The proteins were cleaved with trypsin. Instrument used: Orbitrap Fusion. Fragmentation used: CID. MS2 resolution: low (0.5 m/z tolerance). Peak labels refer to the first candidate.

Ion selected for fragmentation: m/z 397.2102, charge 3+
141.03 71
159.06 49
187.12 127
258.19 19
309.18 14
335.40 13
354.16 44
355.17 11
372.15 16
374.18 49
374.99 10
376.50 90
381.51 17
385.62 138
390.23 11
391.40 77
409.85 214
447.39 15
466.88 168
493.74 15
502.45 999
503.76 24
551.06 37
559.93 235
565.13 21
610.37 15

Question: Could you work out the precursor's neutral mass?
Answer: (m/z − 1.00728) × 3 = 1188.609 Da.

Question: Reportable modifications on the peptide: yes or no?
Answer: Yes, this peptide carries a TMT 6/10/11-plex tag on K9.

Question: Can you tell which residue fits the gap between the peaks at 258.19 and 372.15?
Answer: For a gap of 113.96, the match is asparagine (N), with residue mass 114.04.

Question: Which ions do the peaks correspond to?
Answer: 159.06 (a2) | 187.12 (b2) | 258.19 (b3) | 354.16 (b4-H2O) | 372.15 (b4) | 374.18 (y4 2+) | 376.50 (y1) | 391.40 (prec-H2O 3+) | 409.85 (y5 2+) | 466.88 (y6 2+) | 502.45 (y7 2+) | 551.06 (y8-H2O 2+) | 559.93 (y8 2+)

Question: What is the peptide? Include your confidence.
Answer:
* ADANAHYAK(tmt) - very high

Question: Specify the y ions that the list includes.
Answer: y1, y4, y5, y6, y7 and y8.